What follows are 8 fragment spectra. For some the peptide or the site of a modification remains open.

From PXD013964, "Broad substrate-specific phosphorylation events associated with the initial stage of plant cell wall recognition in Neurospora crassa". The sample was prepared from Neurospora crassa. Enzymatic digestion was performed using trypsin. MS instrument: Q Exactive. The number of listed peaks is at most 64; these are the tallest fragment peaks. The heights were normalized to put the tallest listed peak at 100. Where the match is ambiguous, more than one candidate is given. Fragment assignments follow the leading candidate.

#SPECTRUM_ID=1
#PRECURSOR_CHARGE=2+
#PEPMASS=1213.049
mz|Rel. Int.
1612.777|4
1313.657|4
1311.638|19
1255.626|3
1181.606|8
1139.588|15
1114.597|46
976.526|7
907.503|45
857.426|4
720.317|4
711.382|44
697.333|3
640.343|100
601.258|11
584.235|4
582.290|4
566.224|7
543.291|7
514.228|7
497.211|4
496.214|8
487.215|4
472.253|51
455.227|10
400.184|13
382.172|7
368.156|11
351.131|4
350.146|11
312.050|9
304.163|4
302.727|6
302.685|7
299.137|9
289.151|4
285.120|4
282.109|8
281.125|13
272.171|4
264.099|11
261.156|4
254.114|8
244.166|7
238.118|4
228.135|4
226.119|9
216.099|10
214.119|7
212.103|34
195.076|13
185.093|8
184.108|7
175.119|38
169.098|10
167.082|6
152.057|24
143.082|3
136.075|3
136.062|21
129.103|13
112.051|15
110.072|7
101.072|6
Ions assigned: 175.119 y1, 304.163 y2, 472.253 y4, 543.291 y5, 640.343 y6, 711.382 y7, 907.503 y9, 212.103 b2, 299.137 b3, 514.228 b5, 601.258 b6, 455.227 y4-NH3, 976.526 y10-H3PO4, 1139.588 y11-H3PO4, 1311.638 y13-H3PO4, 195.076 b2-NH3, 281.125 b3-H2O, 282.109 b3-NH3, 368.156 b4-H2O, 496.214 b5-H2O, 584.235 b6-NH3, 184.108 a2, 167.082 int. PS-H2O, 169.098 int. AP, 185.093 int. PS, 216.099 int. SQ, 228.135 int. LN, 400.184 int. PSSQ, 487.215 int. PSSQS, 101.072 immonium Q, 136.075 immonium Y
Peptide call: NPSSQSLNSVGDYS[Phospho]PVAPAPAER isolated at M+2
Est. probability: 99%
Matched intensity: 65%
Bonds covered: 11 of 22
Observed mass: 2424.083 Da (M+2 peak)

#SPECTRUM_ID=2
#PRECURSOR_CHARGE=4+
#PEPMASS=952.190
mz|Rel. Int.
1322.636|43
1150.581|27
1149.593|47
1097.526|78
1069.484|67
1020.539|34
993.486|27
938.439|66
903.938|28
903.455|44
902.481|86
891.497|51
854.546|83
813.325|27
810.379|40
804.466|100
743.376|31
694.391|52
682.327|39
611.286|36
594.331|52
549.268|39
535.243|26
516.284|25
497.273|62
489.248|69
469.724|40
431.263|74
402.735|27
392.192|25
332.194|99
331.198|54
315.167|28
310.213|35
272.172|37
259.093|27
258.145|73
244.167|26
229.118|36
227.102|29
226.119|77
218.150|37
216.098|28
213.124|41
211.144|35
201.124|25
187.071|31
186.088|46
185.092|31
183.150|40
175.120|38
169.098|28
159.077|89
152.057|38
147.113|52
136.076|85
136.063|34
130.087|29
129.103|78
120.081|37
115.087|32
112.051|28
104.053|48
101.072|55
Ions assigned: 147.113 y1, 218.150 y2, 332.194 y3, 431.263 y4, 594.331 y5, 804.466 y7, 402.735 y7^2, 891.497 y8, 1020.539 y9, 1149.593 y10, 159.077 b2, 258.145 b3, 129.103 y1-H2O, 130.087 y1-NH3, 201.124 y2-NH3, 315.167 y3-NH3, 216.098 int. ASG, 101.072 immonium Q, 104.053 immonium M, 136.076 immonium Y
Peptide call: SAVPPPMTAAQQM[Oxidation]PPPQS[Phospho]PEMASGAVEESPLYVNAK isolated at M+2
Est. probability: 30%
Runners-up: SAVPPPMTAAQQMPPPQS[Phospho]PEM[Oxidation]ASGAVEESPLYVNAK isolated at M+2 [25%]; SAVPPPM[Oxidation]TAAQQMPPPQS[Phospho]PEMASGAVEESPLYVNAK isolated at M+2 [20%]; SAVPPPM[Oxidation]T[Phospho]AAQQMPPPQSPEMASGAVEESPLYVNAK isolated at M+2 [10%]; anything else [15%]
Observed mass: 3804.731 Da (M+2 peak)

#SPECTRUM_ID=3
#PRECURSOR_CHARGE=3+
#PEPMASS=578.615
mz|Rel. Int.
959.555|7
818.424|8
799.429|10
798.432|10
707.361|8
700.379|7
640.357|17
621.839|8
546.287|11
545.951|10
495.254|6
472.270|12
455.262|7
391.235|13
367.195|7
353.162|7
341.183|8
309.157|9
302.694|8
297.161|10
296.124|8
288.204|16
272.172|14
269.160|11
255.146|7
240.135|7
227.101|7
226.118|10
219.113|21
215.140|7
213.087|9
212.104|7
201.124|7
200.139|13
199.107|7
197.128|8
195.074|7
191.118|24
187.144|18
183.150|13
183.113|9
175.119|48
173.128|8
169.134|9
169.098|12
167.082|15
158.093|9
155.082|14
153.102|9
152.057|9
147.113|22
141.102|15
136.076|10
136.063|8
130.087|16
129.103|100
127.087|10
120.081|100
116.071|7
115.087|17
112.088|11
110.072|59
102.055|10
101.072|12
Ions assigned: -
Peptide call: unassigned
Observed mass: 1732.823 Da

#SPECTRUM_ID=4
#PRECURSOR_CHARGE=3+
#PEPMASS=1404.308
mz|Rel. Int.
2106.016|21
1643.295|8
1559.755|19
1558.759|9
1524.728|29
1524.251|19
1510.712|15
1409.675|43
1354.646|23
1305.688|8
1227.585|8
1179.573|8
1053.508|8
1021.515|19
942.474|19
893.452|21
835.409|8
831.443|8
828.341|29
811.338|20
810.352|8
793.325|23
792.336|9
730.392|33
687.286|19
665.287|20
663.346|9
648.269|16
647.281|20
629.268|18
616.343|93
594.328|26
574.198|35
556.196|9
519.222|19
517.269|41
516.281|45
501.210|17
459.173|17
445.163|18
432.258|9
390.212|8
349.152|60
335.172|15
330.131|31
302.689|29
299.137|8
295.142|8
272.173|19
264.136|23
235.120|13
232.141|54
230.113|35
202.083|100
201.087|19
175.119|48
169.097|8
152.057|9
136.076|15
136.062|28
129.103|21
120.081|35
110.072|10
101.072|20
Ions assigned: 175.119 y1, 232.141 y2, 432.258 y4, 616.343 y6, 730.392 y7, 893.452 y8, 1021.515 y9, 1409.675 y12, 1510.712 y13, 2106.016 y19, 1053.508 y19^2, 1227.585 y22^2, 1524.251 y28^2, 202.083 b2, 349.152 b3, 665.287 b6, 828.341 b7, 1558.759 y29-H3PO4^2, 519.222 b5-H2O, 647.281 b6-H2O, 648.269 b6-NH3, 810.352 b7-H2O, 811.338 b7-NH3, 169.097 int. PA, 230.113 int. TQ, 235.120 int. PH, 299.137 int. NPS, 594.328 int. PPATQV, 101.072 immonium Q, 110.072 immonium H, 120.081 immonium F, 136.076 immonium Y
Peptide call: SNFSTQYPAS[Phospho]PPATQVPHNPGGQQQTPYQQYNPSSLGR isolated at M+1
Est. probability: 85%
Runners-up: anything else [15%]
Matched intensity: 59%
Bonds covered: 16 of 37
Observed mass: 4209.902 Da (M+1 peak)

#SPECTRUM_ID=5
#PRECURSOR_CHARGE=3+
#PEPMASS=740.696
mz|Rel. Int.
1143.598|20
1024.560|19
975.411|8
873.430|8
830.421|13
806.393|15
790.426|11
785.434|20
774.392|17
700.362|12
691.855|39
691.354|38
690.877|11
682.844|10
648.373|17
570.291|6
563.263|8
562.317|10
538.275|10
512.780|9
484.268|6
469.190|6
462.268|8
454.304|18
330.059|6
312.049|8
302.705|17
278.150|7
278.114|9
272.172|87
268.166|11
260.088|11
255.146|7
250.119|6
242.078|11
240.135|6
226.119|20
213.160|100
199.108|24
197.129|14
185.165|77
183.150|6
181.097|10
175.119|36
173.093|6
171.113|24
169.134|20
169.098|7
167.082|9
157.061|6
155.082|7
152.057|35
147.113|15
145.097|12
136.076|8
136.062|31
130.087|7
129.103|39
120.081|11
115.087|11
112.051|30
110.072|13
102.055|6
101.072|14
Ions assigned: 175.119 y1, 272.172 y2, 213.160 b2, 538.275 b10^2, 255.146 y2-NH3, 790.426 y8-H3PO4, 1143.598 y11-H3PO4, 806.393 y15-H3PO4^2, 185.165 a2, 469.190 int. PM[Oxidation]SH, 101.072 immonium Q, 110.072 immonium H
Peptide call: VLVPTPM[Oxidation]SHPQQPS[Phospho]GPPTPR isolated at M+1
Est. probability: 45%
Runners-up: VLVPTPM[Oxidation]SHPQQPSGPPT[Phospho]PR isolated at M+1 [30%]; anything else [25%]
Observed mass: 2219.066 Da (M+1 peak)

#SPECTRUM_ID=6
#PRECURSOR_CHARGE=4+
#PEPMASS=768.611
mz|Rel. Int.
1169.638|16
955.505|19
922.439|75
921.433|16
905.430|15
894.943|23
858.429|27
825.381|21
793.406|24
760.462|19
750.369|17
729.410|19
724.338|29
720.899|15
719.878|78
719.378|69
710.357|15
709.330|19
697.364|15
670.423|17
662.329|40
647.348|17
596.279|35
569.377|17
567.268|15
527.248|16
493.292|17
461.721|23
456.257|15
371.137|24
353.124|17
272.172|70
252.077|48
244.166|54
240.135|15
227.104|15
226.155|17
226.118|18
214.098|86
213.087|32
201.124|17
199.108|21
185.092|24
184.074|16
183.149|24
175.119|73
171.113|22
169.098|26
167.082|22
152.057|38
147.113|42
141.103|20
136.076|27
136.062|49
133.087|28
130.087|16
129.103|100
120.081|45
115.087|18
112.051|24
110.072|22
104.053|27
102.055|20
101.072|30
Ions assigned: 175.119 y1, 596.279 y5, 724.338 y6, 825.381 y7, 922.439 y8, 461.721 y8^2, 527.248 y9^2, 858.429 b8, 493.292 b5-H3PO4, 101.072 immonium Q, 104.053 immonium M, 136.076 immonium Y
Peptide call: GPLRS[Phospho]PGLPDTNVKQS[Phospho]PIMPTQGYSNR isolated at M+1
Est. probability: 75%
Runners-up: GPLRS[Phospho]PGLPDT[Phospho]NVKQSPIMPTQGYSNR isolated at M+1 [10%]
Observed mass: 3070.415 Da (M+1 peak)

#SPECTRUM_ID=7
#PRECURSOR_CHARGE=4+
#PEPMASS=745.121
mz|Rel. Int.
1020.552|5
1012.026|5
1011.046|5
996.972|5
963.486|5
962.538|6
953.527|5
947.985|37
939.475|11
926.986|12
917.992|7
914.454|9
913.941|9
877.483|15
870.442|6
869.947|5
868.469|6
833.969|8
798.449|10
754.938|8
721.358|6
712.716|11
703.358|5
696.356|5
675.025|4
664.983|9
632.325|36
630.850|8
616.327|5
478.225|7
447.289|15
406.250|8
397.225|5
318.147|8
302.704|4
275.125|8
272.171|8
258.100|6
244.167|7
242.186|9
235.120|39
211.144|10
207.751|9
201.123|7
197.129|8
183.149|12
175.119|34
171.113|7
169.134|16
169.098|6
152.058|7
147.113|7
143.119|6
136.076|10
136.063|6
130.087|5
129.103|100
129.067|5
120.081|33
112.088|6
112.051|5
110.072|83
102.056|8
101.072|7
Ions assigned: 175.119 y1, 447.289 y8^2, 754.938 y14^2, 798.449 y15^2, 833.969 y16^2, 877.483 y17^2, 962.538 y19^2, 235.120 b2, 953.527 y19-H2O^2, 1011.046 y20-H2O^2, 703.358 b7-H3PO4, 478.225 b9-H3PO4^2, 101.072 immonium Q, 102.056 immonium E, 110.072 immonium H, 112.088 immonium R-NH3
Peptide call: HPTGS[Phospho]QIHDAVSASGTTNLEGPVRPVIR isolated at M+1
Est. probability: 55%
Runners-up: HPT[Phospho]GSQIHDAVSASGTTNLEGPVRPVIR isolated at M+1 [35%]
Observed mass: 2976.455 Da (M+1 peak)

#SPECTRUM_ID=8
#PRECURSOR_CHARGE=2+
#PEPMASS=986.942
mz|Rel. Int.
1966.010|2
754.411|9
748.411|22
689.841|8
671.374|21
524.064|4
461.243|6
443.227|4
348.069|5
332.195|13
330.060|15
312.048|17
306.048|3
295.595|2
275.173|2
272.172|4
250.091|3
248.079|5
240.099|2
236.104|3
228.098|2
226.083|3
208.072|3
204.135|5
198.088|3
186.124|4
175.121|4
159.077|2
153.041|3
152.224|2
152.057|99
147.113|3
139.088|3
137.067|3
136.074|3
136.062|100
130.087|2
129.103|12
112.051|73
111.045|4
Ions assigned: 147.113 y1, 204.135 y2, 275.173 y3, 332.195 y4, 461.243 y5, 671.374 y7, 129.103 y1-H2O, 130.087 y1-NH3, 186.124 y2-H2O, 443.227 y5-H2O, 754.411 y8-H3PO4
Peptide call: GSSSAGGTSGNVAST[Phospho]PIEGAGK isolated at M+1
Est. probability: 75%
Runners-up: GSSSAGGTSGNVAS[Phospho]TPIEGAGK isolated at M+1 [10%]; anything else [15%]
Observed mass: 1971.869 Da (M+1 peak)